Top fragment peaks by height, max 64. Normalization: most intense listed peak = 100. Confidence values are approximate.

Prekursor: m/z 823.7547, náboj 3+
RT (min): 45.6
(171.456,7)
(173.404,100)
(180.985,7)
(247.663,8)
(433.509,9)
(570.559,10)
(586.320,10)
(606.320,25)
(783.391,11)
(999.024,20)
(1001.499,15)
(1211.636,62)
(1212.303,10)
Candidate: GNLGMAM[+15.9949]QGLAVVPLFAGWDLHR - 55%
Neutral mass: 2468.242 Da
Assignments:
1211.636,y(10)
606.320,y(10)^2
999.024,y(18)^2
1001.499,y(8)
783.391,y(6)

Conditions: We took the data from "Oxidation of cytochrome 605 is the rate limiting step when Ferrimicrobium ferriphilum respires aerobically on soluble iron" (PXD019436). The origin of the sample is Ferrimicrobium acidiphilum DSM 19497. Recorded for this sample: strain: DSM 19497; material: cells. Enzymatic digestion was performed using trypsin. Acquisition details: instrument Orbitrap Fusion, fragmentation HCD.